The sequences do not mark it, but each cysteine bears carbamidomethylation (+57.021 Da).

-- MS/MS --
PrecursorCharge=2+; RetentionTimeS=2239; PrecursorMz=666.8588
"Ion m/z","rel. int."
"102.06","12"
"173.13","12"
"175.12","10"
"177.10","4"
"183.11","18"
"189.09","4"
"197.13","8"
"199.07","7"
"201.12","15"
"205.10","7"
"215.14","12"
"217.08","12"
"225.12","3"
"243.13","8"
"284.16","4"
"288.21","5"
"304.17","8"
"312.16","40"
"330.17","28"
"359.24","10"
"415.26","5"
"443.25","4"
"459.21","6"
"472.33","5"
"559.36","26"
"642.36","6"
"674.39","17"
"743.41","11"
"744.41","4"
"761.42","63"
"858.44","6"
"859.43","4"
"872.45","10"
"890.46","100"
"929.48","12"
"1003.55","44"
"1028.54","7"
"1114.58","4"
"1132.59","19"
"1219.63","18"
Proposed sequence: LSEIESDSLALR (0.99)
Molecular formula: C56H97N15O22; Theoretical neutral mass: 1331.6933 Da; Precursor mass error: +7.3 ppm; Cleavages seen: 11 of 11; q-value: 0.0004; Precursor neutral mass: 1331.703 Da; Peptide ends: one end was not made by the enzyme
Peak assignments: imm E at 102.06; a2 at 173.13; y1 at 175.12; b2-H2O at 183.11; int SE-CO at 189.09; int SE-H2O at 199.07; b2 at 201.12; int EI-CO at 215.14; int SE at 217.08; int EI-H2O at 225.12; int EI at 243.13; y2 at 288.21; b3-H2O at 312.16; b3 at 330.17; y3 at 359.24; a4 at 415.26; b4 at 443.25; int SEIE at 459.21; y4 at 472.33; y5 at 559.36; y6 at 674.39; y7-H2O at 743.41; y7-H2O iso1 at 744.41; y7 at 761.42; y8-H2O at 872.45; y8 at 890.46; y9 at 1003.55; y10-H2O at 1114.58; y10 at 1132.59; y11 at 1219.63

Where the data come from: Recorded for this sample: run type: standard; material: synthetic tryptic peptide pool. Acquisition details: instrument Orbitrap Fusion ETD, fragmentation HCD. These are synthetic peptides, not a digest.